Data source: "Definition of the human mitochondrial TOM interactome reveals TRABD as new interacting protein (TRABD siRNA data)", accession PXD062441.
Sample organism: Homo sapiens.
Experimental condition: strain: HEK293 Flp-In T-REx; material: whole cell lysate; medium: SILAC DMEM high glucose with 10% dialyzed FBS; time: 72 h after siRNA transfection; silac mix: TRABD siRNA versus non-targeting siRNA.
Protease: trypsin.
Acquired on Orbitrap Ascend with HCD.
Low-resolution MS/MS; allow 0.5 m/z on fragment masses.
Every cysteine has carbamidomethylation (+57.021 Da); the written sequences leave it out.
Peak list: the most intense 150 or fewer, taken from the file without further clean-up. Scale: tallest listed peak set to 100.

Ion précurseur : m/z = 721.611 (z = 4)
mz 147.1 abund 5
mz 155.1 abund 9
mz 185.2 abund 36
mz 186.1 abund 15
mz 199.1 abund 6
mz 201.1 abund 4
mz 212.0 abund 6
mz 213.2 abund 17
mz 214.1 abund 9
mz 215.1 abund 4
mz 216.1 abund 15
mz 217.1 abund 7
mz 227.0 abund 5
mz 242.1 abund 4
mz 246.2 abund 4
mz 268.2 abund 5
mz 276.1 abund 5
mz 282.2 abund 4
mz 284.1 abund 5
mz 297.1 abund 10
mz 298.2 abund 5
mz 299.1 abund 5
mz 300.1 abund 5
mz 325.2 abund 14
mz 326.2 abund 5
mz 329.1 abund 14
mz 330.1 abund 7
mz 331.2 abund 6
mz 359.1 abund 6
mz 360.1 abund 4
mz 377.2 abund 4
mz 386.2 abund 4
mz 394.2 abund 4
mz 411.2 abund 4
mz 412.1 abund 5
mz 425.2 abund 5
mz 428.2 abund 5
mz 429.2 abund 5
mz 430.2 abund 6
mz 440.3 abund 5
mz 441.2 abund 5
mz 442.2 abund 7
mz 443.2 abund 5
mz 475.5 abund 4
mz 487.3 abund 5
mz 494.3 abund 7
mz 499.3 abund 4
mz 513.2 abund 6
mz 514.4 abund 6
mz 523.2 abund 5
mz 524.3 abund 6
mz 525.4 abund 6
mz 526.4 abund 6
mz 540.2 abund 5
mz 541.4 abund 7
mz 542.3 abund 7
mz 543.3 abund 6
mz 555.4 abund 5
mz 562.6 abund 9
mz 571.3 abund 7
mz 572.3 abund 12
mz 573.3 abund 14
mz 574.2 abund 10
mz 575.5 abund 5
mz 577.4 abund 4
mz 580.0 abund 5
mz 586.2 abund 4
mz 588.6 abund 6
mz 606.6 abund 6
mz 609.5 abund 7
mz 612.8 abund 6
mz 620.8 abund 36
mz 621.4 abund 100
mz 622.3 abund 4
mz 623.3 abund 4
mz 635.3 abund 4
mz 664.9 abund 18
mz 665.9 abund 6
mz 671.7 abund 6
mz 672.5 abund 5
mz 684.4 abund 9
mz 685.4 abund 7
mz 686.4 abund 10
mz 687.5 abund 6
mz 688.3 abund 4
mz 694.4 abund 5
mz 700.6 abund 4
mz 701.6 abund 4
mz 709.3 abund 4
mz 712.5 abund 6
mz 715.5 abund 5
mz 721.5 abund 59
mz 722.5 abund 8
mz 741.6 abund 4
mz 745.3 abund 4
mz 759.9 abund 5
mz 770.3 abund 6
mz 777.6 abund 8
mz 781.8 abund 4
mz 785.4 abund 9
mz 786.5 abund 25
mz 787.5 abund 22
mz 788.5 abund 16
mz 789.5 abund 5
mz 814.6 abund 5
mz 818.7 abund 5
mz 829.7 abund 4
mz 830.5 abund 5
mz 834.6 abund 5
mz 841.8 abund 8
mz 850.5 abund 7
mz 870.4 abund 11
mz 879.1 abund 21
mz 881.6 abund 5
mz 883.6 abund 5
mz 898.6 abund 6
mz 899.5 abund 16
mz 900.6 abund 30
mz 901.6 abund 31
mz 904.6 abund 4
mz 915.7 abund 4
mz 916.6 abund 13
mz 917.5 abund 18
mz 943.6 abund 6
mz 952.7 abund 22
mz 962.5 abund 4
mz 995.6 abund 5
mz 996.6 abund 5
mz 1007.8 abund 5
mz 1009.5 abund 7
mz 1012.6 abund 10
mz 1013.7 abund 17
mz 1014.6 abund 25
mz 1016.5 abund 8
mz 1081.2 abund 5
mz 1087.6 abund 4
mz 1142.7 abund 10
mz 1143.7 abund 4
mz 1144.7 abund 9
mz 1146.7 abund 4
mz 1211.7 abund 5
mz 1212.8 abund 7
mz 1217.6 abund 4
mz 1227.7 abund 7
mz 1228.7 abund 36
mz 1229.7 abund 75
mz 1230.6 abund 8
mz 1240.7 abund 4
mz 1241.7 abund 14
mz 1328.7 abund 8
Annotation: [(155.1, "y1"), (268.2, "y2"), (377.2, "b4"), (494.3, "y4"), (786.5, "y14(2+)"), (879.1, "y16(2+)"), (952.7, "y17(2+) or y8"), (1009.5, "y9"), (1217.6, "y11")]
Matches:
#1 AGTFQAFEQFGQQLLAHGHYASPEIK(+8), probability 90%
Calculated mass: 2882.4231 Da | Matched intensity: 7% | Bonds covered: 8 of 25 | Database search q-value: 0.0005 | Protein: Spectrin alpha chain, non-erythrocytic 1 (SPTAN1, Q13813) | Species: Homo sapiens | Measured neutral mass: 2882.415 Da | Residues whose order the peaks leave open: A1-F4, Q5-F10, G11-Q12, Q13-L15, A16-H17, G18-S22, P23-E24